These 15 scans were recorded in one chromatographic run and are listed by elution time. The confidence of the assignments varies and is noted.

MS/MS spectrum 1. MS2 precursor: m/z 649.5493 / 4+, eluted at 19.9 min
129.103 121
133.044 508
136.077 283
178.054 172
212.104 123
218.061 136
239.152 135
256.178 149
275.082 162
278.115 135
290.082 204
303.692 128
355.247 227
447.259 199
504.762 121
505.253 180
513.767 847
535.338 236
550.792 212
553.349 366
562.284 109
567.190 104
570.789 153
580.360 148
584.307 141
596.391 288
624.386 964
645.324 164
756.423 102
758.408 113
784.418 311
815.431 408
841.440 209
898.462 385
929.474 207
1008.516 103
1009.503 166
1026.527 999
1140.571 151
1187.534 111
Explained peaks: none
Hits: no confident match

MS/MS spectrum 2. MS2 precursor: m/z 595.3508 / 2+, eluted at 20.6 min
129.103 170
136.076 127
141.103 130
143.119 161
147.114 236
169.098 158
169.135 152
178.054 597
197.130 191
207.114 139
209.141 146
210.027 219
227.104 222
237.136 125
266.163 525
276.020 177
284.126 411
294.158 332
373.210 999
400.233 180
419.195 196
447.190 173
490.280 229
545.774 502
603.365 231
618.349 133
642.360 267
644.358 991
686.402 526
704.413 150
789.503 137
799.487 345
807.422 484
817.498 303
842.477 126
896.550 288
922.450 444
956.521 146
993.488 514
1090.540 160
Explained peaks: 147.11 -> y1; 373.21 -> y3; 896.55 -> y8; 294.16 -> b2; 490.28 -> b4; 603.37 -> b5; 704.41 -> b6; 817.50 -> b7; 129.10 -> y1-H2O; 686.40 -> b6-H2O; 266.16 -> a2; 789.50 -> a7
Hits:
- H(cam)VPVITLPEK - 50%
- (cam)-HVPVITLPEK - 20%
- anything else - 30%
Same sequence; the site is what is uncertain.

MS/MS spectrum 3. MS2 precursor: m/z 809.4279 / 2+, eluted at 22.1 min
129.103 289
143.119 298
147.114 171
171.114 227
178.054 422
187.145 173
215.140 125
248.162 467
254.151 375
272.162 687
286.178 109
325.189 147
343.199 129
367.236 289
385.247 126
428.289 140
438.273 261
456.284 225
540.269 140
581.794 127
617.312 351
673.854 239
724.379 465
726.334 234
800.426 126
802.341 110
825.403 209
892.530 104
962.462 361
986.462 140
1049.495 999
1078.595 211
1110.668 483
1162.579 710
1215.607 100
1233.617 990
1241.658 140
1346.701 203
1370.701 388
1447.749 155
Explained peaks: 147.11 -> y1; 248.16 -> y2; 540.27 -> y4; 726.33 -> y5; 825.40 -> y6; 962.46 -> y7; 1049.50 -> y8; 1162.58 -> y9; 581.79 -> y9^2; 1233.62 -> y10; 617.31 -> y10^2; 1346.70 -> y11; 673.85 -> y11^2; 1447.75 -> y12; 724.38 -> y12^2; 171.11 -> b2; 272.16 -> b3; 385.25 -> b4; 456.28 -> b5; 892.53 -> b9; 1078.60 -> b10; 1241.66 -> b11; 1370.70 -> b12; 129.10 -> y1-H2O; 1215.61 -> y10-H2O; 254.15 -> b3-H2O; 367.24 -> b4-H2O; 438.27 -> b5-H2O; 143.12 -> a2; 428.29 -> a5; 800.43 -> p-H2O^2; 187.15 -> int. IT-CO; 215.14 -> int. IT; 286.18 -> int. TIA
Hits:
- GITIAISHVE(cam)YETK - 75%
- anything else - 25%

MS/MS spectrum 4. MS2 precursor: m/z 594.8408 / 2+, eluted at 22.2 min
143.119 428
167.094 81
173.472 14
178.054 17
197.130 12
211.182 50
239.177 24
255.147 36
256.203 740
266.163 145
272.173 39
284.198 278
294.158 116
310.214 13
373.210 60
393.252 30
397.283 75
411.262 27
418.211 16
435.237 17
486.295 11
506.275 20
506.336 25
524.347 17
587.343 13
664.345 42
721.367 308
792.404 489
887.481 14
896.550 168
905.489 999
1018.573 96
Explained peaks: 272.17 -> y2; 435.24 -> y3; 506.28 -> y4; 664.35 -> y6; 721.37 -> y7; 792.40 -> y8; 905.49 -> y9; 1018.57 -> y10; 284.20 -> b2; 397.28 -> b3; 255.15 -> y2-NH3; 418.21 -> y3-NH3; 887.48 -> y9-H2O; 143.12 -> a1; 256.20 -> a2
Hits:
- (cam)-LIIAGASAYPR - 85%
- anything else - 15%
Modifications: carbamidomethylation on the N-terminus
Cleavages seen: 8 of 10
From protein: Serine hydroxymethyltransferase (glyA, A0A2C9CE24)

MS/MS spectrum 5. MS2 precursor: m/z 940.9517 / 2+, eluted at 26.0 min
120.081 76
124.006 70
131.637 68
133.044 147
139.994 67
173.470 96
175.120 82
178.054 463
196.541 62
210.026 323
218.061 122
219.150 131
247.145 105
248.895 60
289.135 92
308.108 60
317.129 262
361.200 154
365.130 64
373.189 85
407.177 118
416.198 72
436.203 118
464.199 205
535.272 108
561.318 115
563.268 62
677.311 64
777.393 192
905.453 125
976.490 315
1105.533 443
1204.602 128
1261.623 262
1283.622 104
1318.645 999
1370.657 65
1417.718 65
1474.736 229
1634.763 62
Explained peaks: 175.12 -> y1; 361.20 -> y2; 561.32 -> y4; 777.39 -> y6; 905.45 -> y7; 976.49 -> y8; 1105.53 -> y9; 1204.60 -> y10; 1261.62 -> y11; 1318.65 -> y12; 1417.72 -> y13; 1474.74 -> y14; 1634.76 -> y15; 247.15 -> b2; 407.18 -> b3; 464.20 -> b4; 563.27 -> b5; 677.31 -> b7; 219.15 -> a2; 436.20 -> a4; 535.27 -> a5; 218.06 -> int. C(cam)G; 308.11 -> int. FC(cam); 317.13 -> int. C(cam)GV; 365.13 -> int. FC(cam)G; 120.08 -> immonium F; 133.04 -> immonium C(cam)
Hits:
- VFC(cam)GVGGVEAQSETVWR - 99%
Modifications: carbamidomethylation on C3
Cleavages seen: 13 of 16
From protein: Elongation factor G (fusA, Q1Q141)

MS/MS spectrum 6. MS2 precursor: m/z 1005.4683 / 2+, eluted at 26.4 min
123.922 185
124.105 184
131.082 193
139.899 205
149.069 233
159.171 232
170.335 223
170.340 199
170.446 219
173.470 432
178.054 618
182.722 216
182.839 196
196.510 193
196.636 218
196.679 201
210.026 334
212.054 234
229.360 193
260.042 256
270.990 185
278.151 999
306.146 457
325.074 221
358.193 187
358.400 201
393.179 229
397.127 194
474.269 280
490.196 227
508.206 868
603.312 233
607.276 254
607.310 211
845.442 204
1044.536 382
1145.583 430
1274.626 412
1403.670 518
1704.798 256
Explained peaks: 474.27 -> y5; 603.31 -> y6; 845.44 -> y8; 1044.54 -> y10; 1145.58 -> y11; 1274.63 -> y12; 1403.67 -> y13; 1704.80 -> y16; 306.15 -> b2; 393.18 -> b3; 508.21 -> b4; 607.28 -> b5; 490.20 -> b4-H2O; 131.08 -> a1; 278.15 -> a2
Hits:
- (cam)-TFSDVEETAQEIEGNGVK - 60%
- anything else - 40%

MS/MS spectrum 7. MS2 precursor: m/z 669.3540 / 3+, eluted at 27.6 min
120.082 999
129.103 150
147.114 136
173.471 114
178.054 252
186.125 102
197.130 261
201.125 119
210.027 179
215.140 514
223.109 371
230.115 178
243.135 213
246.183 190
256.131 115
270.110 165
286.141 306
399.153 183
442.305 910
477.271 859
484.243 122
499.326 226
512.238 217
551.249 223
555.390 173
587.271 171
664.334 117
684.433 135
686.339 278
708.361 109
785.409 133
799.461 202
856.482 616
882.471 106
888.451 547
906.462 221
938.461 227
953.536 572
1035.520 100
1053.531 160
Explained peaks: 147.11 -> y1; 246.18 -> y2; 442.31 -> y4; 555.39 -> y5; 684.43 -> y6; 799.46 -> y7; 856.48 -> y8; 953.54 -> y9; 477.27 -> y9^2; 882.47 -> y15^2; 243.14 -> b2; 906.46 -> b7; 1053.53 -> b8; 129.10 -> y1-H2O; 888.45 -> b7-H2O; 1035.52 -> b8-H2O; 215.14 -> a2; 197.13 -> int. PV; 201.13 -> int. LS; 270.11 -> int. PGD; 399.15 -> int. PGDE; 512.24 -> int. PGDEI; 551.25 -> int. SKYD(cam); 120.08 -> immonium F
Hits:
- ELLSKYD(cam)FPGDEIPVVK - 35%
- ELLSK(cam)YDFPGDEIPVVK - 35%
- anything else - 30%
Same sequence; the site is what is uncertain.

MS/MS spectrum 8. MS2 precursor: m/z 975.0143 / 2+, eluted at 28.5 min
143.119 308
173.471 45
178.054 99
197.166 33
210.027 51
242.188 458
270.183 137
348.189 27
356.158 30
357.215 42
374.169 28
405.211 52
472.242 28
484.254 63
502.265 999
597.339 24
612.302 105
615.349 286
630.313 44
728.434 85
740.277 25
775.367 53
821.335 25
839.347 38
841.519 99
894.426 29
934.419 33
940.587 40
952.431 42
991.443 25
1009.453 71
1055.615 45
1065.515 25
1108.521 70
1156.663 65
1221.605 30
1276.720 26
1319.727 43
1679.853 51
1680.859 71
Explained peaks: 348.19 -> y4; 405.21 -> y5; 502.27 -> y6; 615.35 -> y7; 728.43 -> y8; 841.52 -> y9; 940.59 -> y10; 1055.62 -> y11; 1156.66 -> y12; 1319.73 -> y13; 1679.85 -> y17; 270.18 -> b2; 357.22 -> b3; 472.24 -> b4; 630.31 -> b6; 894.43 -> b8; 1009.45 -> b9; 1108.52 -> b10; 1221.61 -> b11; 484.25 -> y6-H2O; 597.34 -> y7-H2O; 612.30 -> b6-H2O; 775.37 -> b7-H2O; 991.44 -> b9-H2O; 143.12 -> a1; 242.19 -> a2; 356.16 -> int. PGGGS; 1680.86 -> y17 13C
Hits:
- (cam)-LVSDGTYTDVLIIPGGGSK - 70%
- anything else - 30%

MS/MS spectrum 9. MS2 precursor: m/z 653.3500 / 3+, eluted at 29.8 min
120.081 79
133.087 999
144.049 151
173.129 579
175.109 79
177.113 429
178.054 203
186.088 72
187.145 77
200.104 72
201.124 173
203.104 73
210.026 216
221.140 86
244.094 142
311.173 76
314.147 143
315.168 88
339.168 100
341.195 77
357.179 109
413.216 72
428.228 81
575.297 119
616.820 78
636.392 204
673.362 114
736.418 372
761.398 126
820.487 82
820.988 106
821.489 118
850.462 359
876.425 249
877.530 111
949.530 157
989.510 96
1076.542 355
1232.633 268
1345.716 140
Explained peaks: 341.20 -> y2; 428.23 -> y3; 575.30 -> y4; 761.40 -> y6; 876.43 -> y7; 989.51 -> y8; 1076.54 -> y9; 1232.63 -> y11; 616.82 -> y11^2; 1345.72 -> y12; 673.36 -> y12^2; 201.12 -> b2; 315.17 -> b3; 173.13 -> a2; 314.15 -> int. NAQ; 413.22 -> int. NAQV; 120.08 -> immonium F
Hits:
- SLNAQVLGVSIDSVFSH(cam)K - 75%
- anything else - 25%

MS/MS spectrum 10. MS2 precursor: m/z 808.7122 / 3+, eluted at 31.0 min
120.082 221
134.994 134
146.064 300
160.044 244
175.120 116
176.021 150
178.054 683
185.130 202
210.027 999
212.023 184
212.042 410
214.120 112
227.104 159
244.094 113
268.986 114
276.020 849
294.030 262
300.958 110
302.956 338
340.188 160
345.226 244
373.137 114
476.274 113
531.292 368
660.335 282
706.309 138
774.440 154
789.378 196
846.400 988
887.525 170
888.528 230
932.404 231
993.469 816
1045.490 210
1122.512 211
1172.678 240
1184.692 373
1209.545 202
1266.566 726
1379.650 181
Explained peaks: 175.12 -> y1; 345.23 -> y3; 531.29 -> y5; 660.34 -> y6; 789.38 -> y7; 846.40 -> y8; 993.47 -> y9; 1122.51 -> y10; 1209.55 -> y11; 1266.57 -> y12; 1379.65 -> y13; 214.12 -> b2; 706.31 -> b6; 932.40 -> b8; 1045.49 -> b9; 227.10 -> int. PE; 244.09 -> int. NE; 340.19 -> int. PEI; 373.14 -> int. NEE; 120.08 -> immonium F
Hits:
- VNEEFSPEILGSEFGEEGEGLR - 99%
Modifications: none
Cleavages seen: 14 of 21
From protein: DsrE/DsrF-like family protein (KsCSTR_29720, Q1Q5P6)

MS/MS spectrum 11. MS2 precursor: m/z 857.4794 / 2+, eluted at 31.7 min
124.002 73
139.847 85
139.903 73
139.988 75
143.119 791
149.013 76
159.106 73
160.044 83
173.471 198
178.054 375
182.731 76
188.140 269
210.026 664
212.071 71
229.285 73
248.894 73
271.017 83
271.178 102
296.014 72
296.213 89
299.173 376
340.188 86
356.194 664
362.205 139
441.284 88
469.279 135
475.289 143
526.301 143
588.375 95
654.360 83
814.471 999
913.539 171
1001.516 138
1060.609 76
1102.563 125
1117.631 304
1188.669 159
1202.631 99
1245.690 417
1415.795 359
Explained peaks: 362.21 -> y3; 475.29 -> y4; 588.38 -> y5; 814.47 -> y7; 913.54 -> y8; 1060.61 -> y9; 1117.63 -> y10; 1188.67 -> y11; 1245.69 -> y12; 1415.80 -> y14; 299.17 -> b2; 356.19 -> b3; 469.28 -> b4; 526.30 -> b5; 654.36 -> b7; 143.12 -> a1; 271.18 -> a2; 441.28 -> a4; 340.19 -> int. PEI
Hits:
- (cam)-IQGLGAGFVPEILNTK - 75%
- anything else - 25%

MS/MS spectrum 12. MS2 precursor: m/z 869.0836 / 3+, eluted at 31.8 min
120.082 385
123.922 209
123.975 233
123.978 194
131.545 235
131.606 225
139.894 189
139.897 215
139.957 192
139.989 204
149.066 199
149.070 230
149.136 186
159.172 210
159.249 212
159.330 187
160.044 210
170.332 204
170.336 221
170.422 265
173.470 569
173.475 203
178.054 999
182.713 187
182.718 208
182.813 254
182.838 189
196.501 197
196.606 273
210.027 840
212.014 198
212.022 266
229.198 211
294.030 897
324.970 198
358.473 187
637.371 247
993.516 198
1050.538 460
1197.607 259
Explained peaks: 637.37 -> y5; 993.52 -> y9; 1050.54 -> y10; 1197.61 -> y11; 120.08 -> immonium F
Hits:
- EANVSC(cam)IVNNSFAFGGNNATTIFR isolated at M+2 - 60%
- anything else - 40%

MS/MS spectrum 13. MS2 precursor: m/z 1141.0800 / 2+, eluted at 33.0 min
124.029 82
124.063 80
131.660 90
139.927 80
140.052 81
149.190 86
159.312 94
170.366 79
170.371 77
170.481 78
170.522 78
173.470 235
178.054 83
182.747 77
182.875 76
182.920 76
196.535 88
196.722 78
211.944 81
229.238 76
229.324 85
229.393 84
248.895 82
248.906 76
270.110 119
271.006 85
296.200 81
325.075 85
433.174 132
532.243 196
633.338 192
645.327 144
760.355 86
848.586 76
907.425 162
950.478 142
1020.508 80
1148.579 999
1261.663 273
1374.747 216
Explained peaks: 633.34 -> y5; 950.48 -> y8; 1148.58 -> y10; 1261.66 -> y11; 1374.75 -> y12; 907.43 -> b8; 1020.51 -> b9; 270.11 -> int. DPG; 433.17 -> int. PGDY; 532.24 -> int. PGDYV; 645.33 -> int. PGDYVI
Hits:
- FIDPGDYVIIPTPGYPPYTR - 90%
Modifications: none
Cleavages seen: 5 of 19
From protein: LL-diaminopimelate aminotransferase (dapC, Q1Q3U7)

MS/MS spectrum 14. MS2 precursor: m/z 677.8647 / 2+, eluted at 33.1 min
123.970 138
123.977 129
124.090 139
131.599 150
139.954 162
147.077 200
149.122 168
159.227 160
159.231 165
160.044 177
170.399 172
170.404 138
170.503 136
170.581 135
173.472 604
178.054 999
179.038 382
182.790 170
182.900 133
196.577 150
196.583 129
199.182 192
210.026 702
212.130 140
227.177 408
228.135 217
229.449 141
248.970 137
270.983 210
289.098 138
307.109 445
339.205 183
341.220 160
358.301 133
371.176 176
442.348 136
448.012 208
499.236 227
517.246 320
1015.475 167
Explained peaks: 147.08 -> y1; 307.11 -> y2; 517.25 -> y4; 1015.48 -> y9; 227.18 -> b2; 289.10 -> y2-H2O; 499.24 -> y4-H2O; 199.18 -> a2
Hits:
- ILLPGALC(cam)PLC(cam)Q - 85%
- anything else - 15%
Modifications: carbamidomethylation on C8 and carbamidomethylation on C11
Cleavages seen: 5 of 11

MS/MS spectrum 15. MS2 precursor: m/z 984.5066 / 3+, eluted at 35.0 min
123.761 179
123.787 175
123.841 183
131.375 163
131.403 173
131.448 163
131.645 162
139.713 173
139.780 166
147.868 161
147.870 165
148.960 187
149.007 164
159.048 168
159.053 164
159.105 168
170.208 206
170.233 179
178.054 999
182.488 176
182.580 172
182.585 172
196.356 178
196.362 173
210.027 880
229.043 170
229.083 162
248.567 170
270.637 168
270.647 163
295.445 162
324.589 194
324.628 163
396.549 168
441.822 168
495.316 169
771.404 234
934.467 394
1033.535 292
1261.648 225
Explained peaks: 771.40 -> y7; 934.47 -> y8; 1033.54 -> y9; 1261.65 -> y11
Hits:
- MGSFLTQINNAGIQTLDIVYTGEISHK isolated at M+1 - 60%
- anything else - 40%

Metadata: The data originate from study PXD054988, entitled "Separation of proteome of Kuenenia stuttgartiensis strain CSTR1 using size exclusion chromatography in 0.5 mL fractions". The sample was prepared from Candidatus Kuenenia stuttgartensis. French press lysis, SEC (Superdex 200, 100 mM ammonium bicarbonate), GAPDH internal standard, DTT/IAA, trypsin digestion, C18 desalting, nano-LC-MS/MS on Orbitrap Fusion, 60 min gradient. Recorded for this sample: run type: fraction series; strain: CSTR1; material: cell extract; extract: size exclusion fraction F18 (0.5 mL); fraction: F18. Peptides were generated by digestion with trypsin. Data were collected with HCD fragmentation on Orbitrap Fusion.